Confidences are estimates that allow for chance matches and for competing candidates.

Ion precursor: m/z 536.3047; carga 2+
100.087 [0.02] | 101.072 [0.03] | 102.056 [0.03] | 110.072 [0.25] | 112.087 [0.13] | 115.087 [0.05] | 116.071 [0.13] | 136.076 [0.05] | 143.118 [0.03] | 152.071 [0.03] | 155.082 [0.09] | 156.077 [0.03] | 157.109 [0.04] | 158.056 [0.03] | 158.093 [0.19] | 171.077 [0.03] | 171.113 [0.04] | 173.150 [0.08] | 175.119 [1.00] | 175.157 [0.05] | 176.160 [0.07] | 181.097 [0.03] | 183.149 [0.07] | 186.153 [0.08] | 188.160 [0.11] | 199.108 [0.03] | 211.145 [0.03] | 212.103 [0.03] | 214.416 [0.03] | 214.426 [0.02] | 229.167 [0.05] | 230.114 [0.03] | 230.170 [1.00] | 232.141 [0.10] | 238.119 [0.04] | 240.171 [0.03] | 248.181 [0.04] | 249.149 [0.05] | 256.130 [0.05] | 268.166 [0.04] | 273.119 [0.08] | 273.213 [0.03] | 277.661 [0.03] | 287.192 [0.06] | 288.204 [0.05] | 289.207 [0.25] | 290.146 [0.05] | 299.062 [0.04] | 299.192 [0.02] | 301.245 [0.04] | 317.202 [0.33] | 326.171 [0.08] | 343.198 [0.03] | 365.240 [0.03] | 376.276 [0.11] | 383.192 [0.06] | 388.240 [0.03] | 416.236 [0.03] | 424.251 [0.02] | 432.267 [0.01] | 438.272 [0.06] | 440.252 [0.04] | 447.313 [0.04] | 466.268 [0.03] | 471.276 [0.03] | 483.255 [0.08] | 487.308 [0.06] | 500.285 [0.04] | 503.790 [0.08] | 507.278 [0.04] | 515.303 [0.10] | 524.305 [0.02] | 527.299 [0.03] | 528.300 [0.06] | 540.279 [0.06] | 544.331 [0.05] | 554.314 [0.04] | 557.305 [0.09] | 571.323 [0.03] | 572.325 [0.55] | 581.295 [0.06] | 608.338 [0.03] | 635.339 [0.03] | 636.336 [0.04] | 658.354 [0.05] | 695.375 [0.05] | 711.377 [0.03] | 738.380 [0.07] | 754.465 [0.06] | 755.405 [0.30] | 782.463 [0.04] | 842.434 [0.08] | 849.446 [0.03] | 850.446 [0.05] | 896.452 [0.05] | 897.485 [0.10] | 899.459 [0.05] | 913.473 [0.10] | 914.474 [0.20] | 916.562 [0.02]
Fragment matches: 175.119 [y1 +R], 290.146 [y2 +D], 500.285 [y4 +PL], 557.305 [y5 +G], 658.354 [y6 +T], 755.405 [y7 +P], 317.202 [b1 +[TMT6plex]-S], 515.303 [b3 +PT], 572.325 [b4 +G], 782.463 [b6 +PL], 897.485 [b7 +D], 157.109 [y1-H2O], 158.093 [y1-NH3], 273.119 [y2-NH3], 483.255 [y4-NH3], 540.279 [y5-NH3], 738.380 [y7-NH3], 554.314 [b4-H2O], 289.207 [a1], 487.308 [a3], 544.331 [a4], 754.465 [a6], 527.299 [parent-H2O^2], 155.082 [internal-GP], 171.113 [internal-PT-CO], 181.097 [internal-PT-H2O], 183.149 [internal-PL-CO], 199.108 [internal-PT], 211.145 [internal-PL], 238.119 [internal-PTG-H2O], 256.130 [internal-PTG], 268.166 [internal-GPL], 326.171 [internal-PLD], 383.192 [internal-GPLD], 466.268 [internal-PTGPL], 581.295 [internal-PTGPLD], 112.087 [Imm-R-NH3], 230.170 [whole tag]
Sequence: [TMT6plex]-SPTGPLDR
Estimated probability: 0.99
Mods: a TMT 6/10/11-plex tag on the N-terminus
Calculated monoisotopic mass: 1070.5923 Da
Error: +2.4 ppm
Matched intensity: 63%
Cleavages seen: 6 of 7
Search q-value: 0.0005
Protein's organism: Mus musculus

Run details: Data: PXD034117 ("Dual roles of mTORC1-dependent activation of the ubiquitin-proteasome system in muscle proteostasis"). Organism of origin: Mus musculus. Conditions of this sample: material: skeletal muscle. The sample was digested using trypsin. Mass spectrometer: Q Exactive HF.